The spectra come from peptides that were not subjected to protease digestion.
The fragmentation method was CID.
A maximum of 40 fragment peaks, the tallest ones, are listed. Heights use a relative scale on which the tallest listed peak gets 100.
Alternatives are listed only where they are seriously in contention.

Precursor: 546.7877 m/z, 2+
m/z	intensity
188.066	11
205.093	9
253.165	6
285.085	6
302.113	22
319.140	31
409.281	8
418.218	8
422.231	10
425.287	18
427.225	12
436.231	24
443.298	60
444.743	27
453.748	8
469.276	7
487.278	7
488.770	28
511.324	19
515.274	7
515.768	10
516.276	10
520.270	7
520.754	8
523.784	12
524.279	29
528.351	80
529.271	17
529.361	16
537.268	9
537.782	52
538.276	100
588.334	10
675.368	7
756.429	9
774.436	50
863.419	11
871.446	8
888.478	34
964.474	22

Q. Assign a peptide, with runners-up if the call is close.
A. KTKETSVNW
Chance of being right: 99%

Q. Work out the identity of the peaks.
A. precursor-NH3++ at 538.28, precursor-H2O++ at 537.78, b7 at 774.44, b8 at 888.48, y2 at 319.14, b8++ at 444.74, b8-NH3++ at 436.23, y2-NH3 at 302.11, y8 at 964.47, y7 at 863.42, b5 at 588.33, b7-H2O at 756.43, b8-NH3 at 871.45, b6 at 675.37, b4-H2O at 469.28

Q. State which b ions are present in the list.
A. b5, b6, b7 and b8.

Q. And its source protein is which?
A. Double-stranded RNA-specific adenosine deaminase (ADAR, P55265), residues 1120 to 1128.